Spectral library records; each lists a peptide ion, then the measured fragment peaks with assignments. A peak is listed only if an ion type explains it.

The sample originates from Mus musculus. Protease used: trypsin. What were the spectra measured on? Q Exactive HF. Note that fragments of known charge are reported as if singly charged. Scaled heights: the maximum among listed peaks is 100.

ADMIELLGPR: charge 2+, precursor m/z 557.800
Mz 159.0764 Int 3 = a(2),
Mz 175.1191 Int 10 = y(1),
Mz 187.0712 Int 9 = b(2),
Mz 199.1806 Int 2 = internal LL-CO,
Mz 215.1391 Int 7 = internal IE-CO,
Mz 217.1370 Int 17 = internal MI-CO,
Mz 227.1761 Int 1 = internal LL,
Mz 243.1341 Int 6 = internal IE,
Mz 245.1313 Int 2 = internal MI,
Mz 247.0748 Int 1 = internal DM,
Mz 255.1457 Int 3 = y(2)-NH3,
Mz 272.1714 Int 5 = y(2),
Mz 300.1013 Int 2 = b(3)-H2O,
Mz 312.1668 Int 8 = y(3)-NH3,
Mz 318.1115 Int 18 = b(3),
Mz 329.1934 Int 34 = y(3),
Mz 356.2191 Int 2 = internal IEL,
Mz 374.1746 Int 2 = internal MIE,
Mz 425.2498 Int 2 = y(4)-NH3,
Mz 431.1974 Int 2 = b(4),
Mz 442.2765 Int 22 = y(4),
Mz 555.3617 Int 29 = y(5),
Mz 560.2380 Int 4 = b(5),
Mz 666.3937 Int 4 = y(6)-H2O,
Mz 684.4038 Int 100 = y(6),
Mz 797.4898 Int 44 = y(7),
Mz 928.5270 Int 13 = y(8)
Chance of being right: 0.99